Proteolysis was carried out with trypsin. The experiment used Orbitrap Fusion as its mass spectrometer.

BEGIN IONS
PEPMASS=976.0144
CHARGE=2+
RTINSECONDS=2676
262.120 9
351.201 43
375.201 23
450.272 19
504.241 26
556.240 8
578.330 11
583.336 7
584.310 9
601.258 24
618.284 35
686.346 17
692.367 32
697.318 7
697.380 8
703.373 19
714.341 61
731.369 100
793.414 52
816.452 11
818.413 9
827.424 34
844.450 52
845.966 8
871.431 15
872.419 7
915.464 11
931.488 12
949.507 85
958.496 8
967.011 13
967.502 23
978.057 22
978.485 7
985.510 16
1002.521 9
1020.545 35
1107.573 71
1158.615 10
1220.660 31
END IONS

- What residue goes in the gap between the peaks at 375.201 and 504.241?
  The spacing of 129.040 matches glutamate (E), whose residue mass is 129.043.

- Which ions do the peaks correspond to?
  - y3, 351.20
- y4, 450.27
- y5, 578.33
- y6, 692.37
- y7, 793.41
- y9, 949.51
- y10, 1020.55
- y11, 1107.57
- y12, 1220.66
- b2, 262.12
- b3, 375.20
- b4, 504.24
- b5, 618.28
- b6, 731.37
- b7, 844.45
- b8, 931.49
- b9, 1002.52
- b11, 1158.62
- b5-NH3, 601.26
- b6-NH3, 714.34
- b7-NH3, 827.42
- b9-NH3, 985.51
- a6, 703.37
- a7, 816.45
- prec-H2O++, 967.01
- prec-NH3++, 967.50

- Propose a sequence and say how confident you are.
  {"FNIENLLSAGVTNQVFGK": "99%"}

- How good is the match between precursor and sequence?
  theoretical_mz=976.0178; error=-3.5 ppm.

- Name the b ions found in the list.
  b2, b3, b4, b5, b6, b7, b8, b9 and b11.

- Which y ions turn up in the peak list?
  y3, y4, y5, y6, y7, y9, y10, y11 and y12.